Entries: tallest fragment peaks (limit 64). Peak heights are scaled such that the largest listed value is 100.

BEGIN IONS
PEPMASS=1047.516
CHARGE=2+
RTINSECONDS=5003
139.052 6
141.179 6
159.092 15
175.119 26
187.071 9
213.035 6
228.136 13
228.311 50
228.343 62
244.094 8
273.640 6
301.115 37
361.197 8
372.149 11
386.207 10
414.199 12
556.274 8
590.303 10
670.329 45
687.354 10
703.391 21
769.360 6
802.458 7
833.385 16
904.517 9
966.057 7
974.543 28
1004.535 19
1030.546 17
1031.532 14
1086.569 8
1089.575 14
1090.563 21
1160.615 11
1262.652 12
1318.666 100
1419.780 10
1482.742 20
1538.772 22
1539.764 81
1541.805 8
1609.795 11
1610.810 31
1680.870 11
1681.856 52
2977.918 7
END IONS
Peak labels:
| m/z | ion |
|---|---|
| 175.119 | y1 +R |
| 361.197 | y2 +W |
| 590.303 | y4 +TQ |
| 703.391 | y5 +L |
| 802.458 | y6 +V |
| 974.543 | y8 +AT |
| 1089.575 | y9 +D |
| 1160.615 | y10 +A |
| 1318.666 | y12 +GT |
| 1538.772 | y14 +GY |
| 1609.795 | y15 +A |
| 187.071 | b2 +GE |
| 301.115 | b3 +N |
| 414.199 | b4 +I |
| 556.274 | b6 +AA |
| 833.385 | b9 +GYG |
| 386.207 | a4 |
| 159.092 | W immonium |
Suggested sequence: GENIAAGYGTADATVLTQWR
Chance of being right: 99%
Competing matches: none close
Elemental formula: C91H140N26O31
Calculated mass: 2093.0178 Da
Intensity explained: 40%
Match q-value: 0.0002
Source protein: Uncharacterized protein, YkwD family (NCTC10529_02061, A0AAX2J747)
Residues: 154-173
Protein's organism: Kingella kingae
Precursor neutral mass: 2093.017 Da
Stretches of unproven order: G1-E2, G7-Y8, A13-T14, T17-Q18

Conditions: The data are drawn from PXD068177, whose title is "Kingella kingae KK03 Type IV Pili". The sample is from Kingella kingae PYKK081. Sample conditions: strain: KK03; genotype: wild type; material: purified type IV pili; medium: chocolate agar. The proteins had been digested by trypsin. The peptides were measured on Orbitrap Exploris 480.